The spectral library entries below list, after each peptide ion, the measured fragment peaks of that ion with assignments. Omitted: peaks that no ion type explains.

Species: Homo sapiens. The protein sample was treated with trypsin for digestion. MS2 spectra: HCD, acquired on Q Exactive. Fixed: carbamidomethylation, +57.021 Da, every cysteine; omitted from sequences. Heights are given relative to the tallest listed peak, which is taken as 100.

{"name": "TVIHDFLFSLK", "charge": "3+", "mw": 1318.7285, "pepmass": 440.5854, "peakList": [[110.07, 46, "imm H"], [120.08, 65, "imm F"], [129.10, 40, "y1-18"], [130.09, 20, "y1-17"], [147.11, 37, "y1"], [173.13, 100, "a2"], [201.12, 19, "b2"], [260.20, 11, "y2"], [347.23, 13, "y3"], [366.17, 9, "int(IHD)"], [494.30, 20, "y4"], [503.77, 58, "y8^2"], [560.31, 13, "y9^2"], [566.29, 7, "b5"], [601.33, 9, "y10-17^2"], [713.36, 6, "b6"], [754.44, 8, "y6"], [869.47, 27, "y7"], [1006.52, 6, "y8"]]}
P(correct): 0.99